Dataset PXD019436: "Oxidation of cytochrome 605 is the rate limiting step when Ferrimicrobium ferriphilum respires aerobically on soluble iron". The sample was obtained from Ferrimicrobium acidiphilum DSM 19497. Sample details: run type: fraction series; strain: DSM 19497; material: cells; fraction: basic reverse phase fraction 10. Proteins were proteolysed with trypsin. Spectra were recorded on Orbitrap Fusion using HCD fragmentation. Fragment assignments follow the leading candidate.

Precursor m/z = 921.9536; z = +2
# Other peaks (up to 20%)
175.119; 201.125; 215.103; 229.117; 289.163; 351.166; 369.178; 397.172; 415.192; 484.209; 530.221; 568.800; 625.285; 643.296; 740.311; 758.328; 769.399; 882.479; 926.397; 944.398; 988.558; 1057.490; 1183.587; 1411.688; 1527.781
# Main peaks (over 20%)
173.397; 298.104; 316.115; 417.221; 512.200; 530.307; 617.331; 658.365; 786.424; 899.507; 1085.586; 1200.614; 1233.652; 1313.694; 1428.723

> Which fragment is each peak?
1200.614 (y9) | 786.424 (y6) | 1085.586 (y8) | 1428.723 (y11) | 899.507 (y7) | 658.365 (y5) | 1313.694 (y10) | 316.115 (b3) | 417.221 (y3) | 512.200 (b5-H2O) | 530.307 (y4) | 298.104 (b3-H2O) | 769.399 (y6-NH3) | 289.163 (y2) | 397.172 (b4-H2O) | 740.311 (b7-H2O) | 758.328 (b7) | 1183.587 (y9-NH3) | 1527.781 (y12) | 530.221 (internal DLDW) | 625.285 (b6-H2O) | 944.398 (b8) | 926.397 (b8-H2O) | 175.119 (y1) | 1057.490 (b9) | 229.117 (internal EV) | 882.479 (y7-NH3) | 643.296 (b6) | 201.125 (internal EV-CO) | 1411.688 (y11-NH3) | 215.103 (internal VD)

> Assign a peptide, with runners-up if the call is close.
EGEVDLDWLQQLQNR
How sure: secure, 99%

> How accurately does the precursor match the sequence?
Theoretical m/z 921.9527; mass error +1.0 ppm.